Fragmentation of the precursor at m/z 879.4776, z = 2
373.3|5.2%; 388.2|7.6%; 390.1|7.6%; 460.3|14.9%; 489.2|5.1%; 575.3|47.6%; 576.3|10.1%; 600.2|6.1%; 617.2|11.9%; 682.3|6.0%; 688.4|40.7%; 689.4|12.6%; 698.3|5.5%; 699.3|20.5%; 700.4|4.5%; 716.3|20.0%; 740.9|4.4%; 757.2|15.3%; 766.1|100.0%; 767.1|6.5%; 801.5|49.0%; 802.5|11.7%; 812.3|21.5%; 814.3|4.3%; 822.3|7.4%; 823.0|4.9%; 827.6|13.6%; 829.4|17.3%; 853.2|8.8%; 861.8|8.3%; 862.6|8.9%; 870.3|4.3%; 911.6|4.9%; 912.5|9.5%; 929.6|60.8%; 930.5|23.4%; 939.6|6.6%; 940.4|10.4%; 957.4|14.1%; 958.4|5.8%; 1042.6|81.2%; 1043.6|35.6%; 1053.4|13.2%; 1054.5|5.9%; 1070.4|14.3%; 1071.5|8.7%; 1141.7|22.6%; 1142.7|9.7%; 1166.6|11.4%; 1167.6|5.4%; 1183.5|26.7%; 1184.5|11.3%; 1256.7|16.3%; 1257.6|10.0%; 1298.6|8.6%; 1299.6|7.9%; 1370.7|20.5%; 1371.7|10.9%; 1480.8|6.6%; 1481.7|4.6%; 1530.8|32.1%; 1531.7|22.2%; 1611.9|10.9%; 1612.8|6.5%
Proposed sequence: C[Carbamidomethyl]DLADLSRKPDIVKK
Probability correct: 0.55
Other possibilities: EITETIKNLQEQLAK (confidence 0.10)
More than one sequence is compatible with the scan.
Precursor neutral mass: 1756.941 Da
Interpreted peaks under the best match: b4+ = 460.3 | b5+ = 575.3 | b5+ 13C = 576.3 | b6+ = 688.4 | b6+ 13C = 689.4 | y6+ = 699.3 | y6+ 13C = 700.4 | b7-H2O+ = 757.2 | y7+ = 827.6 | b9-NH3+ = 1042.6 | b9-NH3+ 13C = 1043.6 | y11+ = 1298.6 | y11+ 13C = 1299.6 | b14+ = 1611.9 | b14+ 13C = 1612.8

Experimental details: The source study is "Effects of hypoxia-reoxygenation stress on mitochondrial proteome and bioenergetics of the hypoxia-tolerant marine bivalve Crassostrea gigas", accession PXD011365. Source species: Magallana gigas. Sample conditions: material: gill mitochondria; extract: phosphoprotein-enriched mitochondrial proteins. The proteins had been digested by trypsin. Low-resolution MS/MS; allow 0.5 m/z on fragment masses.